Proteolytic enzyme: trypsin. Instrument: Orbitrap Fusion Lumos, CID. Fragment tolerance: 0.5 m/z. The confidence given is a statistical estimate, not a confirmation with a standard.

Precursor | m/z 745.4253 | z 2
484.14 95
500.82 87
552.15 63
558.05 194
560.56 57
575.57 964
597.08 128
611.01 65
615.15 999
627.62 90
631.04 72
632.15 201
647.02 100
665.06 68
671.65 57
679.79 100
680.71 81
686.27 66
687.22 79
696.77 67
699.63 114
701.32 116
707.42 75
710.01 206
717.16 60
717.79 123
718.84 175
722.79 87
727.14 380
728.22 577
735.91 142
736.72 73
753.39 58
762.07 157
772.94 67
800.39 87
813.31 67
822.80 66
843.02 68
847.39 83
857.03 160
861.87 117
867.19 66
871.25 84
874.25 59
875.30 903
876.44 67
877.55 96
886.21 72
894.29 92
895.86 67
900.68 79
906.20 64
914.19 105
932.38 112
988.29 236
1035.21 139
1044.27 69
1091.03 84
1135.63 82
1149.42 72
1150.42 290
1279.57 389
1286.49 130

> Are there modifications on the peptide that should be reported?
No modifications to list.

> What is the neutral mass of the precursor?
It comes to 1488.836 Da, via (m/z − 1.00728) × 2.

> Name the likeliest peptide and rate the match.
PIGSFLFLGPTGVGK (very likely, 85%); else PLGSFLFLGPTGVGK (long shot, 15%)

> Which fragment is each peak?
558.05 (y6); 728.22 (y8); 875.30 (y9); 988.29 (y10); 1279.57 (y13); 696.77 (y14^2+); 932.38 (b9); 1286.49 (b13); 484.14 (b5-H2O); 597.08 (b6-H2O or y7-H2O); 615.15 (y7 or b6); 876.44 (y9 iso1)

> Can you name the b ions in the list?
b9 and b13.